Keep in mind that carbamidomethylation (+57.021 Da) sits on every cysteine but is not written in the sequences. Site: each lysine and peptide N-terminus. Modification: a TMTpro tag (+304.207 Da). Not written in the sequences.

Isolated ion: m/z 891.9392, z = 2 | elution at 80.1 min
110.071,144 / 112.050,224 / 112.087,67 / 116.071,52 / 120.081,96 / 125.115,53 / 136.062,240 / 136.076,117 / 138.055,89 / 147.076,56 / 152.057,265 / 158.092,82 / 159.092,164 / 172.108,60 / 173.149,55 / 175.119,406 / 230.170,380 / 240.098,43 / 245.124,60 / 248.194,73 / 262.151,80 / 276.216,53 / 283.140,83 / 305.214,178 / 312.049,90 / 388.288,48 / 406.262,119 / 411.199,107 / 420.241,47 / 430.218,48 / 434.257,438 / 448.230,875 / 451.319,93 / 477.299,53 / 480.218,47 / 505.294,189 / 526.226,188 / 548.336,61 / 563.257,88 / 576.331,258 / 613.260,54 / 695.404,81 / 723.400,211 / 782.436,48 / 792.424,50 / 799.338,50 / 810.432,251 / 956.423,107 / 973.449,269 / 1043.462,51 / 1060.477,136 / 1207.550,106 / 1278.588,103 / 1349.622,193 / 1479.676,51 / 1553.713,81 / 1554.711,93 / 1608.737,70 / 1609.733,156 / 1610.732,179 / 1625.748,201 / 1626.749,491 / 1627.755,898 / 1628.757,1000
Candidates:
1) EAAFSPGQQDWSR (confident)
Modifications: only the fixed ones; Molecular formula: C72[13C]7H116N20[15N]2O25; Theoretical neutral mass: 1781.8658 Da; Precursor error: -1.1 ppm; Intensity explained: 49%; Cleavages seen: 9 of 12; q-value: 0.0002; From protein: 182 kDa tankyrase-1-binding protein (TNKS1BP1, Q9C0C2); Organism: Homo sapiens; Neutral mass: 1781.864 Da; Residues the ladder does not order: P6-Q9
Matched peaks: 175.12 = y1, 262.15 = y2, 448.23 = y3, 563.26 = y4, 973.45 = y8, 1060.48 = y9, 1207.55 = y10, 1278.59 = y11, 1349.62 = y12, 434.26 = b1, 505.29 = b2, 576.33 = b3, 723.40 = b4, 810.43 = b5, 158.09 = y1-NH3, 245.12 = y2-NH3, 430.22 = y3-H2O, 956.42 = y8-NH3, 1043.46 = y9-NH3, 792.42 = b5-H2O, 406.26 = a1, 477.30 = a2, 548.34 = a3, 695.40 = a4, 782.44 = a5, 283.14 = int PGQ, 411.20 = int PGQQ, 526.23 = int PGQQD, 112.09 = imm(R-NH3), 120.08 = imm(F), 159.09 = imm(W), 305.21 = tag ion

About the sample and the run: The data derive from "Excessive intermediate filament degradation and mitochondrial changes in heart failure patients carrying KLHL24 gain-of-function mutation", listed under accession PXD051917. The sample under study is from Homo sapiens. Digestion: trypsin. Instrument = Orbitrap Exploris 480; fragmentation = HCD.